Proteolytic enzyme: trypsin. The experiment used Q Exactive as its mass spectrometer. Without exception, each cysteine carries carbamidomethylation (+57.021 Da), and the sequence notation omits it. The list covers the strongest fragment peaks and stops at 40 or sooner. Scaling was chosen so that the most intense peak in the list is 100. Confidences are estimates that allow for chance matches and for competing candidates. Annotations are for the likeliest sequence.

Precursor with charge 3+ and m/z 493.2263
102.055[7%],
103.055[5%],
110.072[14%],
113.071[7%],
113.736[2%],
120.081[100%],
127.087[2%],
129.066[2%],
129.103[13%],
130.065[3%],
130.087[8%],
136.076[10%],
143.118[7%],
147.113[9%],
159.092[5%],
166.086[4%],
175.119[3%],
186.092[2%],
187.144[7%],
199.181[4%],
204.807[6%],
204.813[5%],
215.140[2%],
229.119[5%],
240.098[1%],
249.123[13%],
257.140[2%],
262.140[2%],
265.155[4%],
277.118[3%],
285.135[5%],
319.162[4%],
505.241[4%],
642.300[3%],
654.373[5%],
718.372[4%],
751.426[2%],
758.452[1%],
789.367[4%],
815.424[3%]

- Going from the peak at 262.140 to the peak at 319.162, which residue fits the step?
  gap=57.022; residue=glycine (G); residue mass=57.021

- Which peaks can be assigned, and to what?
  102.055 -> E immonium, 110.072 -> H immonium, 120.081 -> F immonium, 129.103 -> y1-H2O, 130.087 -> y1-NH3, 147.113 -> y1, 159.092 -> W immonium, 249.123 -> a2, 257.140 -> internal FH-CO, 262.140 -> y2, 277.118 -> b2, 285.135 -> internal FH, 319.162 -> y3, 505.241 -> y4, 642.300 -> y5, 789.367 -> y6

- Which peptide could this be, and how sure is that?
    FEQFHFHWGDK: 0.99

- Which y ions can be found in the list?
  y1, y2, y3, y4, y5 and y6.

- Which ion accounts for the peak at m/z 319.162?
  Ion: y3. m/z: 319.162. Corresponds to the last 3 residues (GDK), charge 1+.

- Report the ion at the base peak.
  The identity of the m/z 120.081 peak is F immonium: the immonium ion of phenylalanine.

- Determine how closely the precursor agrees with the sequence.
  theoretical_mz=493.2264; error=-0.3 ppm.